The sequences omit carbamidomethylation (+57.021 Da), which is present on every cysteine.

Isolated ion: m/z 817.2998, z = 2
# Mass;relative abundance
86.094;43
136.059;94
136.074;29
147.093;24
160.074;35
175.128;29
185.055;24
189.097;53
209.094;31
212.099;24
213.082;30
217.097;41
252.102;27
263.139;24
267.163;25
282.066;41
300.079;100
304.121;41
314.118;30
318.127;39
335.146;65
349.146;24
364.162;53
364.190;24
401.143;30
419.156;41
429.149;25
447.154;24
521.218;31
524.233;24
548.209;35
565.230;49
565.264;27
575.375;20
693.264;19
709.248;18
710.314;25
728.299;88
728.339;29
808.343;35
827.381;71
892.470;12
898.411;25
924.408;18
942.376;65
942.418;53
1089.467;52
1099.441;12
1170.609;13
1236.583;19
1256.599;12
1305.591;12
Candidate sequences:
1. DDS(+79.97)FFDVYTECR: 99%
Theoretical neutral mass: 1632.5804 Da; Mass error: +2.9 ppm; Taxon: Escherichia coli
Peak assignments:
136.074: imm Y
300.079: b3-98
318.127: y2-17
335.146: y2
447.154: b4-98
548.209: y4-17
565.230: y4
693.264: y10-18^2
709.248: b6-98
728.299: y5
827.381: y6
942.376: y7
1089.467: y8

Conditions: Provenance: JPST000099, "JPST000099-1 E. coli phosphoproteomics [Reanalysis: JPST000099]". The sample was prepared from Escherichia coli. The sample: extract: phosphopeptide enrichment. Protein digestion was performed with trypsin. Spectrometer: TripleTOF 5600.